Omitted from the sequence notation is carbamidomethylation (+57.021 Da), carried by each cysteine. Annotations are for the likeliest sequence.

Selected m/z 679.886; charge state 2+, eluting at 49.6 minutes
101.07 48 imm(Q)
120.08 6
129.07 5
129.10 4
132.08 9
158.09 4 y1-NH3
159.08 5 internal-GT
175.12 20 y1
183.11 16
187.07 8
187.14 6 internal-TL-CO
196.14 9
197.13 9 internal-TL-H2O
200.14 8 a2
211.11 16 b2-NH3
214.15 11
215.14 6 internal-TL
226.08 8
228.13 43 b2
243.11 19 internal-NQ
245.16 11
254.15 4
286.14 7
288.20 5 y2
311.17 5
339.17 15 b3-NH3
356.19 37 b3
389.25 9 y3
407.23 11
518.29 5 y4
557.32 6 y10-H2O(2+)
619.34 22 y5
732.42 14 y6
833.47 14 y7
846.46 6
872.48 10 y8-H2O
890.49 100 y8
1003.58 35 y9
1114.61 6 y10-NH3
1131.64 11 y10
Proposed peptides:
  LNQIGTLTETLR	0.99
PTMs: none; Formula: C58H103N17O20; Calculated monoisotopic mass: 1357.7565 Da; Backbone bonds with an ion: 10 of 11; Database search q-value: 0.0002; Source protein: Enolase (eno, Q31QJ8); Location: 340-351; Residues whose order the peaks leave open: L1-N2

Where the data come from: Sample origin: Synechococcus elongatus PCC 7942 = FACHB-805. Recorded for this sample: strain: PCC 7942; material: isolated thylakoid membranes; genotype: wild type; medium: BG11; treatment: growth light (40 µmol photons m-2 s-1); time: 14 days. Enzyme used for proteolysis: trypsin. The mass spectrometer was Q Exactive.